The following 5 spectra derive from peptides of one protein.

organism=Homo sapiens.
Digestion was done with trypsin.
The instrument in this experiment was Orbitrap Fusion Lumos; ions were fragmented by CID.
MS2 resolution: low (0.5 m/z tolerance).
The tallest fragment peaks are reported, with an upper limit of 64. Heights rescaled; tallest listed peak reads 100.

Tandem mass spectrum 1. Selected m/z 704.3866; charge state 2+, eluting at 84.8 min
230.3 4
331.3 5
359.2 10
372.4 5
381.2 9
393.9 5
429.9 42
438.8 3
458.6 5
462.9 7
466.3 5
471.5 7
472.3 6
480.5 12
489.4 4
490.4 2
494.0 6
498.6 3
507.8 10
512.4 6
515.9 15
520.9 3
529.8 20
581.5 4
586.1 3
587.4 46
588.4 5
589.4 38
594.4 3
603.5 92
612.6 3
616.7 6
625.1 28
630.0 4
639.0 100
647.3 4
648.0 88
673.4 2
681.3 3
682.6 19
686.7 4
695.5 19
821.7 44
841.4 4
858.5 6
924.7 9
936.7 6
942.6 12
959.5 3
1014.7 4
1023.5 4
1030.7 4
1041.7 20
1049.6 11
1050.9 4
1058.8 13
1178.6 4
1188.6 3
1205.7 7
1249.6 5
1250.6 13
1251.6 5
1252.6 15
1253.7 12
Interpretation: (tmt)-ELDRDTVFAL
Estimated confidence: 99%
Matched peaks: 331.3 = a1 | 359.2 = b1 | 429.9 = b5^2+ | 472.3 = b2 | 480.5 = b6^2+ | 529.8 = b7^2+ | 587.4 = b3 | 588.4 = b3 M+1 | 603.5 = b8^2+ | 639.0 = b9^2+ | 647.3 = y6-H2O | 695.5 = precursor-H2O^2+ | 821.7 = y7 | 841.4 = b5-NH3 | 858.5 = b5 | 942.6 = b6-NH3 | 959.5 = b6 | 1030.7 = a7 | 1049.6 = y9 | 1058.8 = b7 | 1188.6 = b8-NH3 | 1205.7 = b8

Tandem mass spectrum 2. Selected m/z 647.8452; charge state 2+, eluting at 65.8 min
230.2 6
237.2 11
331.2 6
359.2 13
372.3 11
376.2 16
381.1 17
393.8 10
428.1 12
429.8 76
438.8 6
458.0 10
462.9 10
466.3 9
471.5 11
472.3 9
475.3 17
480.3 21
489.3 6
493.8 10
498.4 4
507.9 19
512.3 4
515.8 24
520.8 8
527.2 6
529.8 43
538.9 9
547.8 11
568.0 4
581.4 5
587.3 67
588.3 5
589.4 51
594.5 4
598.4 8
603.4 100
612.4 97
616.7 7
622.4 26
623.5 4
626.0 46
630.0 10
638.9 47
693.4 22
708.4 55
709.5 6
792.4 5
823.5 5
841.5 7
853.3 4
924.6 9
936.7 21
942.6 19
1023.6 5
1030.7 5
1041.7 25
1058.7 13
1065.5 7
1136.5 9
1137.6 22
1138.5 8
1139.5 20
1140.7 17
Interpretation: (tmt)-ELDRDTVFA
Estimated confidence: 99%
Matched peaks: 237.2 = y2 | 331.2 = a1 | 359.2 = b1 | 372.3 = b4^2+ | 429.8 = b5^2+ | 472.3 = b2 | 480.3 = b6^2+ | 529.8 = b7^2+ | 587.3 = b3 | 588.3 = b3 M+1 | 603.4 = b8^2+ | 638.9 = precursor-H2O^2+ | 708.4 = y6 | 709.5 = y6 M+1 | 823.5 = y7 | 841.5 = b5-NH3

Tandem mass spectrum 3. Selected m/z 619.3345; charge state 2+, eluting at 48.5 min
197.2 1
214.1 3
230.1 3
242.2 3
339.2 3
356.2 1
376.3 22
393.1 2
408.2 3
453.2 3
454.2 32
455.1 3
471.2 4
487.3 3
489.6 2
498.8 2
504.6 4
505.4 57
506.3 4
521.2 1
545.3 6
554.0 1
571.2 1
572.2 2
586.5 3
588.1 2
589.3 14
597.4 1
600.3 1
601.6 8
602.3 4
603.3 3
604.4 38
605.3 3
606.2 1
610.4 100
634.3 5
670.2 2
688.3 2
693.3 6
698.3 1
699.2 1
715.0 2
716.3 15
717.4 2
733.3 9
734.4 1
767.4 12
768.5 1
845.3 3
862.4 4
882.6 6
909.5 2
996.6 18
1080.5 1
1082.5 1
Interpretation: QINDYVEK(tmt)
Estimated confidence: 99%
Matched peaks: 214.1 = a2 | 242.2 = b2 | 339.2 = b3-NH3 | 376.3 = y1 | 453.2 = b4-H2O | 454.2 = b4-NH3 | 455.1 = b4-NH3 M+1 | 471.2 = b4 | 487.3 = y2-H2O | 505.4 = y2 | 506.3 = y2 M+1 | 586.5 = y3-H2O | 604.4 = y3 | 605.3 = y3 M+1 | 610.4 = precursor-H2O^2+ | 634.3 = b5 | 716.3 = b6-NH3 | 717.4 = b6-NH3 M+1 | 733.3 = b6 | 734.4 = b6 M+1 | 767.4 = y4 | 768.5 = y4 M+1 | 845.3 = b7-NH3 | 862.4 = b7 | 882.6 = y5 | 996.6 = y6

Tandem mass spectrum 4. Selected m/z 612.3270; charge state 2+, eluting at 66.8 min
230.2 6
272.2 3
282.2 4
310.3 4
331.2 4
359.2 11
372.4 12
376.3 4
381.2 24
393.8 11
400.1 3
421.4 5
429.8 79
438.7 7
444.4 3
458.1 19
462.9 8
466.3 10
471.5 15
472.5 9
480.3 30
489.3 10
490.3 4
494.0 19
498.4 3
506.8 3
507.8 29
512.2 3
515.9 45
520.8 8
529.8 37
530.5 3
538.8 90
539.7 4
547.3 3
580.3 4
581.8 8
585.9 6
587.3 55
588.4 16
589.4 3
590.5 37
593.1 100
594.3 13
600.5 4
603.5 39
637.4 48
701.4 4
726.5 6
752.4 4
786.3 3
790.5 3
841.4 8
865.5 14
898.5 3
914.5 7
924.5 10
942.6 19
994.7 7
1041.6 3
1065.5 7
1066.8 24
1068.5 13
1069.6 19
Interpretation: (tmt)-ELDRDTVF
Estimated confidence: 99%
Matched peaks: 331.2 = a1 | 359.2 = b1 | 372.4 = b4^2+ | 429.8 = b5^2+ | 444.4 = a2 | 480.3 = b6^2+ | 529.8 = b7^2+ | 587.3 = b3 | 588.4 = b3 M+1 | 603.5 = precursor-H2O^2+ | 637.4 = y5 | 726.5 = b4-NH3 | 752.4 = y6 | 841.4 = b5-NH3 | 865.5 = y7 | 942.6 = b6-NH3 | 1041.6 = b7-NH3

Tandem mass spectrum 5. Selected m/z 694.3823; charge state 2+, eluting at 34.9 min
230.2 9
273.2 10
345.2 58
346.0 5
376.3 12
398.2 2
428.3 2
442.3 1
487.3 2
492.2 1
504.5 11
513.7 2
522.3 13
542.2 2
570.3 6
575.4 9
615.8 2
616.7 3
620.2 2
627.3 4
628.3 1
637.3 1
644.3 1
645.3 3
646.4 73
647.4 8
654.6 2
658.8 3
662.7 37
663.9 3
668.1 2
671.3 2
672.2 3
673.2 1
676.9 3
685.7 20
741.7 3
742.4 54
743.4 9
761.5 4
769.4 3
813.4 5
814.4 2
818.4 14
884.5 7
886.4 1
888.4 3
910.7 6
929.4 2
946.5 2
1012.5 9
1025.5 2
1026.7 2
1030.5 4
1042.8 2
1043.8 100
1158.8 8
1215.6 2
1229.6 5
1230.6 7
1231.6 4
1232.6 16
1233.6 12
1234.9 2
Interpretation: (tmt)-DPQGDAAQK(tmt)
Estimated confidence: 99%
Matched peaks: 345.2 = b1 | 376.3 = y1 | 504.5 = y2 | 522.3 = y8^2+ | 542.2 = a3 | 570.3 = b3 | 575.4 = y3 | 627.3 = b4 | 628.3 = b4 M+1 | 646.4 = y4 | 647.4 = y4 M+1 | 685.7 = precursor-H2O^2+ | 742.4 = b5 | 743.4 = b5 M+1 | 761.5 = y5 | 813.4 = b6 | 814.4 = b6 M+1 | 818.4 = y6 | 884.5 = b7 | 1012.5 = b8 | 1025.5 = y8-H2O | 1043.8 = y8

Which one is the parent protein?
Alpha-1-antitrypsin (SERPINA1, P01009).

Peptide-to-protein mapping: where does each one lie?
DPQGDAAQK (26-34), QINDYVEK (180-187), ELDRDTVF (199-206), ELDRDTVFA (199-207), ELDRDTVFAL (199-208).

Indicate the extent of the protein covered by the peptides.
6% of the protein: 27 of 418 residues.